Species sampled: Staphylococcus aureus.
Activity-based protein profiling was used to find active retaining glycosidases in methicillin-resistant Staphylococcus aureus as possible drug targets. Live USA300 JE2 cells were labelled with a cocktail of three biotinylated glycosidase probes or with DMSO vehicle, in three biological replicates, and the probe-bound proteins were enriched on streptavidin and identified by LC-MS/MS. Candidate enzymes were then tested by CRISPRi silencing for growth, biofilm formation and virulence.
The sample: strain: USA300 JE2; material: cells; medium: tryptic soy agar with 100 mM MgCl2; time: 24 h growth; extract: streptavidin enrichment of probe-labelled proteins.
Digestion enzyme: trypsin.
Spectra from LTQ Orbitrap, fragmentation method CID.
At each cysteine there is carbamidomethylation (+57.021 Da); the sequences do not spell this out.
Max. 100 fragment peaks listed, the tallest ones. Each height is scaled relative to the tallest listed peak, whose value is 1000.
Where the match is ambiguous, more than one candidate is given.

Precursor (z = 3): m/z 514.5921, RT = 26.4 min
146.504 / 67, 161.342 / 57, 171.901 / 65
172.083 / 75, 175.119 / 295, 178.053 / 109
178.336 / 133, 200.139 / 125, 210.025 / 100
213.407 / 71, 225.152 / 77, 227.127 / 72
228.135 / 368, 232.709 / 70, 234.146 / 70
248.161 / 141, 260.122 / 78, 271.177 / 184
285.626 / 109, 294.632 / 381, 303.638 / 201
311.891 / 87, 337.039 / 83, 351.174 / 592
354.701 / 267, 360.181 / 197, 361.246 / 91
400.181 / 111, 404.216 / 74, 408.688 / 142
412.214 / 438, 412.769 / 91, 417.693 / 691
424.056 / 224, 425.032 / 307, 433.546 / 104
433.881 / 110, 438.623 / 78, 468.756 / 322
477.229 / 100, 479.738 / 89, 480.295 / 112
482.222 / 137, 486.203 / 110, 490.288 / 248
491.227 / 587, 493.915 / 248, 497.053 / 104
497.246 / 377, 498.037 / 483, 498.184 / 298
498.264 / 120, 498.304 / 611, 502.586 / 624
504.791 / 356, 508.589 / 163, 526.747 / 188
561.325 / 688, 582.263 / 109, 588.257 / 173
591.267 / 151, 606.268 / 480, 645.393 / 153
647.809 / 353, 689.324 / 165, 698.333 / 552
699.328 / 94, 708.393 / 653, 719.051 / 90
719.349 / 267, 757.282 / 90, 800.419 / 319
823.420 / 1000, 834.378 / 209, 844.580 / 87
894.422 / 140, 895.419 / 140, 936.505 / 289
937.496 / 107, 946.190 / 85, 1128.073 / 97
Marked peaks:
mz,ion
248.161,y2+ +TK
361.246,y3+ +I
490.288,y4+ +E
561.325,y5+ +A
708.393,y6+ +F
354.701,y6++
823.420,y7+ +D
412.214,y7++
936.505,y8+ +L
468.756,y8++
260.122,b4++
606.268,b5+ +S
303.638,b5++
719.349,b6+ +L
360.181,b6++
834.378,b7+ +D
417.693,b7++
491.227,b8++ +F
526.747,b9++ +A
591.267,b10++ +E
647.809,b11++ +I
698.333,b12++ +T
400.181,b3-H2O+
588.257,b5-H2O+
294.632,b5-H2O++
351.174,b6-H2O++
408.688,b7-H2O++
482.222,b8-H2O++
582.263,b10-H2O++
689.324,b12-H2O++
508.589,p-H2O+++
Call: RNM[Oxidation]TSLDFAEITK (99%)
PTMs: oxidation on M3
Mass error: -0.7 ppm
Bond coverage: 9 of 12
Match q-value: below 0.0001
From protein: Large ribosomal subunit protein uL2 (rplB, P60431)
Position in protein: 14-26
Observed mass: 1540.754 Da
Residues whose order the peaks leave open: R1-T4